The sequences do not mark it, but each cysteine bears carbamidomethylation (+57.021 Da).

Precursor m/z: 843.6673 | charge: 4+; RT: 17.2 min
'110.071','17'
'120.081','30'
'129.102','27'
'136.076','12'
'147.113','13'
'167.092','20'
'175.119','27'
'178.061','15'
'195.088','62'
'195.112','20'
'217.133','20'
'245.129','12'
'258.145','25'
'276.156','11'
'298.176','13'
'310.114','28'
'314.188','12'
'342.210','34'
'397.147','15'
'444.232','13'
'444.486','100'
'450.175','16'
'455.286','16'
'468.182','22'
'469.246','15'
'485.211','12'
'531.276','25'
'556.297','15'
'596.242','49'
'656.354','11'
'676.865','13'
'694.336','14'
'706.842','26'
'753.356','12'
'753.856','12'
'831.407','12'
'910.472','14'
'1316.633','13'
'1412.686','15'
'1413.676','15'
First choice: GHDSAQPSEKPGSINIPPFPPTAQSHYGPTEK
Confidence: good, 90%
Elemental formula: C149H223N41O49 | Error: +5.4 ppm | Matched intensity: 60% | Backbone bonds with an ion: 12 of 31 | Measured neutral mass: 3370.640 Da | Order not shown by the fragments: G1-H2, P7-N15, I16-F19, P20-S25, G28-T30
Labelled peaks: 147.113 = y_1 +K, 276.156 = y_2 +E, 531.276 = y_5 +GPT, 694.336 = y_6 +Y, 831.407 = y_7 +H, 1412.686 = y_13, 706.842 = y_13++, 195.088 = b_2 +GH, 310.114 = b_3 +D, 397.147 = b_4 +S, 468.182 = b_5 +A, 596.242 = b_6 +Q, 753.356 = b_15++, 129.102 = y_1-H2O, 258.145 = y_2-H2O, 450.175 = b_5-H2O, 167.092 = a_2, 195.112 = int. PP, 217.133 = int. PF-CO, 245.129 = int. PF, 110.071 = imm H, 120.081 = imm F, 136.076 = imm Y, 753.856 = b_15++ M+1

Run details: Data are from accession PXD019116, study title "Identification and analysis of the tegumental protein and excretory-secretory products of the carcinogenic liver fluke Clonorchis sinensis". The study covers Rattus norvegicus and Clonorchis sinensis. Conditions of this sample: time: adult stage. Digestion: trypsin. Instrument | LTQ Orbitrap Elite.